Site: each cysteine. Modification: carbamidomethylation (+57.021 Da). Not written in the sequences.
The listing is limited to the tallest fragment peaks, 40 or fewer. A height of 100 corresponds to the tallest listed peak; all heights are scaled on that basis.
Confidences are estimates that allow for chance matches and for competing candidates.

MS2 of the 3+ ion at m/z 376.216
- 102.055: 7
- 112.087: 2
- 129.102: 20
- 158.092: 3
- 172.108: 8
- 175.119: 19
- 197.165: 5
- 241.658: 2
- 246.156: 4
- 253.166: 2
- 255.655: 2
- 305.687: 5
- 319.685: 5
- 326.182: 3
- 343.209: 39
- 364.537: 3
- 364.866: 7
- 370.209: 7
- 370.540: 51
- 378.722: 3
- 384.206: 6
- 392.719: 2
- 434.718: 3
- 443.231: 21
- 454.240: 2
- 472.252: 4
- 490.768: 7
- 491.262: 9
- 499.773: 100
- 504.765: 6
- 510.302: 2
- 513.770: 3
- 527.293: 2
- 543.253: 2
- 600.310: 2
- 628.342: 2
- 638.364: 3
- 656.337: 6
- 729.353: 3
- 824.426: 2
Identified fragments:
175.119 y1
246.156 y2
343.209 y3
172.108 y3^2
472.252 y4
600.310 y5
729.353 y6
443.231 y7^2
499.773 y8^2
392.719 b6^2
158.092 y1-17
326.182 y3-17
454.240 y4-18
434.718 y7-17^2
490.768 y8-18^2
491.262 y8-17^2
510.302 b4-17
255.655 b4-17^2
638.364 b5-17
319.685 b5-17^2
384.206 b6-17^2
370.209 prec-18^3
370.540 prec-17^3
527.293 internal-IREQ
543.253 internal-REQE
102.055 imm(E)
112.087 imm(R-17)
Possible identities:
1. KIREQEPAR: 99%
Chemical formula: C47H83N17O15 | Calculated mass: 1125.6255 Da | Intensity explained: 83% | Bonds covered: 8 of 8 | Protein match: Proliferation marker protein Ki-67 (MKI67, P46013) | Protein positions: 114-122 | Neutral mass: 1125.626 Da

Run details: Sample origin: Homo sapiens. Conditions of this sample: strain: K562; material: nuclear fraction; extract: total protein; method: nanoLC-MS/MS Q Exactive Plus, data-dependent. Digestion was done with trypsin. The spectra were recorded with HCD fragmentation.